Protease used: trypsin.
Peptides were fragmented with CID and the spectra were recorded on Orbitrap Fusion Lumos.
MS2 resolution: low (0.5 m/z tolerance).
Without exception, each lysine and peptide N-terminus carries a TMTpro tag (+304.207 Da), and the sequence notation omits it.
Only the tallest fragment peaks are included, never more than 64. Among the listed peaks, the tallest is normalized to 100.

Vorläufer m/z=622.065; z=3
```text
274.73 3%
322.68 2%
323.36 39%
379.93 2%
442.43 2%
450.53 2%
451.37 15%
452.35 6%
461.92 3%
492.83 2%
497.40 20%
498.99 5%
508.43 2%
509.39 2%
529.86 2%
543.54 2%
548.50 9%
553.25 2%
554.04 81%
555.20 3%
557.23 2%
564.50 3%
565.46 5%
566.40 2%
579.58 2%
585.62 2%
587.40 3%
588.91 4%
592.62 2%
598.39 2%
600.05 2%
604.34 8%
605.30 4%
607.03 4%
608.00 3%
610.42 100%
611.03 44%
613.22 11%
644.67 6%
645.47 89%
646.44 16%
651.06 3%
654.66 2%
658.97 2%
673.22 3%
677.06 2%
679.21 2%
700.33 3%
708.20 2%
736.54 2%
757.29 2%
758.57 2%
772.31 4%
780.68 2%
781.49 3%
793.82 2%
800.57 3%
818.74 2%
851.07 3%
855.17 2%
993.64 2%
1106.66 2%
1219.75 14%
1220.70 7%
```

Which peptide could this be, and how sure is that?
* LYDILALLPPK	0.99

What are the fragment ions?
274.73	y2(2+)
323.36	y3(2+)
451.37	y1
452.35	y1 iso1
461.92	b5(2+)
497.40	b6(2+)
548.50	y2
554.04	b7(2+)
610.42	b8(2+)
645.47	y3
646.44	y3 iso1
758.57	y4
993.64	b6
1106.66	b7
1219.75	b8
1220.70	b8 iso1

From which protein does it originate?
HEAT repeat-containing protein 5B (HEATR5B, Q9P2D3), residues 673 to 683.

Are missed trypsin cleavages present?
Count: 0.

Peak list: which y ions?
y1, y2, y3 and y4.

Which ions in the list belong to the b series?
b5, b6, b7 and b8.